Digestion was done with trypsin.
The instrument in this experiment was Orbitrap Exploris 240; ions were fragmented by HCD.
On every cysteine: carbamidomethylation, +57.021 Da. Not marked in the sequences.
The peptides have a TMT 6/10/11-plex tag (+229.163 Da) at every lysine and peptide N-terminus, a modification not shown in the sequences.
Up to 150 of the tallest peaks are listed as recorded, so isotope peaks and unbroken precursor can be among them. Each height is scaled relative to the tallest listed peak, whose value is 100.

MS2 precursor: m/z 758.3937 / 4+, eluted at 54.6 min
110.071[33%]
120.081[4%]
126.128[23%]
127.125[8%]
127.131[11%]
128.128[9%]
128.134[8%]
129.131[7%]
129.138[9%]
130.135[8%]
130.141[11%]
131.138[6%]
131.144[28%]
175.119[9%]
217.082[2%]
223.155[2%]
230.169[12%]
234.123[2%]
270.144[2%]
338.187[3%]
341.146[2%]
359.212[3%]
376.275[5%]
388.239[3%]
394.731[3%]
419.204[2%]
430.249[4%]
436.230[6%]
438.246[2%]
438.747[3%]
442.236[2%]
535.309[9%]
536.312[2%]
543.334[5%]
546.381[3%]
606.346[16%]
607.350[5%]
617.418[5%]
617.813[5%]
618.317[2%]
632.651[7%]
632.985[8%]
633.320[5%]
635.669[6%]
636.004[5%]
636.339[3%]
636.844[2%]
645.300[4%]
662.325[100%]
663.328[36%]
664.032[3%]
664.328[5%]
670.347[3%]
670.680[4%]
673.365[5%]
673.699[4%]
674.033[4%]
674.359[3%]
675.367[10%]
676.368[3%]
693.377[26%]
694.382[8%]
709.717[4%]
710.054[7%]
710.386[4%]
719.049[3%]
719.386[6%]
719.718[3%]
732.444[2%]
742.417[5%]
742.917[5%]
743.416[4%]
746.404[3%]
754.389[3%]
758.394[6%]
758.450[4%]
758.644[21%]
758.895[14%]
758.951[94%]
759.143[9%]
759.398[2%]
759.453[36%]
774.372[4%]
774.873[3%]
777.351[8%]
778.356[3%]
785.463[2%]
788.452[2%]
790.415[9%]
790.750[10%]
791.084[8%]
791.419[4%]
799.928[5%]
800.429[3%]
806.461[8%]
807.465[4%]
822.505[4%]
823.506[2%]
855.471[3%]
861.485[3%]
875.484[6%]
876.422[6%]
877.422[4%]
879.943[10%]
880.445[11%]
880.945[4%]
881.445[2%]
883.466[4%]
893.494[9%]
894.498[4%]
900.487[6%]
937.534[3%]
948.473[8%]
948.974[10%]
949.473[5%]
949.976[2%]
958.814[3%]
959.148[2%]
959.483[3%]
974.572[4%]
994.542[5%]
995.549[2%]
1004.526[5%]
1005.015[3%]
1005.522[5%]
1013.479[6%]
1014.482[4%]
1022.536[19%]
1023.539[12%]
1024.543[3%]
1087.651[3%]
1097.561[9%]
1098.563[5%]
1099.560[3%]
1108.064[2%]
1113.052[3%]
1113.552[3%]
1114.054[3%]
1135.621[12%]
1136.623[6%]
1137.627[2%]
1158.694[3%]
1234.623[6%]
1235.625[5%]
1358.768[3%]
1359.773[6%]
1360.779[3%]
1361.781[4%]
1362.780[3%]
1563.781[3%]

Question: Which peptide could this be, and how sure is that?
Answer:
* GTFASLSELHCDKLHVDPENFR | 0.99

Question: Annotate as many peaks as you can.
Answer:
175.119 y1
436.230 y3
662.325 y5
777.351 y6
876.422 y7
1013.479 y8
742.417 y10^2+
799.928 y11^2+
879.943 y12^2+
948.473 y13^2+
632.651 y13^3+
1005.015 y14^2+
670.347 y14^3+
1113.052 y16^2+
388.239 b2
535.309 b3
606.346 b4
693.377 b5
806.461 b6
893.494 b7
1022.536 b8
1135.621 b9
774.372 b12^2+
635.669 b13^3+
673.365 b14^3+
719.049 b15^3+
790.415 b17^3+
419.204 y3-NH3
645.300 y5-NH3
675.367 b5-H2O
788.452 b6-H2O
875.484 b7-H2O
1004.526 b8-H2O
994.542 a8
758.394 parent^4+
217.082 int. SE
341.146 int. PEN
633.320 int. CDK
746.404 int. CDKL
110.071 immonium H
120.081 immonium F
230.169 cleaved tag
126.128 tag reporter
127.125 tag reporter
127.131 tag reporter
128.128 tag reporter
128.134 tag reporter
129.131 tag reporter
129.138 tag reporter
130.135 tag reporter
130.141 tag reporter
131.138 tag reporter
131.144 tag reporter
536.312 b3 isotope
607.350 b4 isotope
632.985 y13^3+ isotope
636.004 b13^3+ isotope
636.339 b13^3+ 2nd isotope
663.328 y5 isotope
664.328 y5 2nd isotope
670.680 y14^3+ isotope
673.699 b14^3+ isotope
674.033 b14^3+ 2nd isotope
676.368 b5-H2O isotope
694.382 b5 isotope
719.386 b15^3+ isotope
719.718 b15^3+ 2nd isotope
742.917 y10^2+ isotope
743.416 y10^2+ 2nd isotope
758.644 parent^4+ isotope
758.895 parent^4+ 2nd isotope
759.143 parent^4+ 3rd isotope
774.873 b12^2+ isotope
778.356 y6 isotope
790.750 b17^3+ isotope
791.084 b17^3+ 2nd isotope
791.419 b17^3+ 3rd isotope
800.429 y11^2+ isotope
807.465 b6 isotope
877.422 y7 isotope
880.445 y12^2+ isotope
880.945 y12^2+ 2nd isotope
881.445 y12^2+ 3rd isotope
894.498 b7 isotope
948.974 y13^2+ isotope
949.473 y13^2+ 2nd isotope
949.976 y13^2+ 3rd isotope
995.549 a8 isotope
1005.522 y14^2+ isotope
1014.482 y8 isotope
1023.539 b8 isotope
1024.543 b8 2nd isotope
1113.552 y16^2+ isotope
1114.054 y16^2+ 2nd isotope
1136.623 b9 isotope
1137.627 b9 2nd isotope
Probable co-eluting peptide: EAILEDLQK/2 at m/z 758.95, with y1 376.275, b2 430.249, b3 543.334, y3 617.418, y4 732.444, b5 785.463, y5 861.485, b6 900.487, y6 974.572, y7 1087.651, y8 1158.694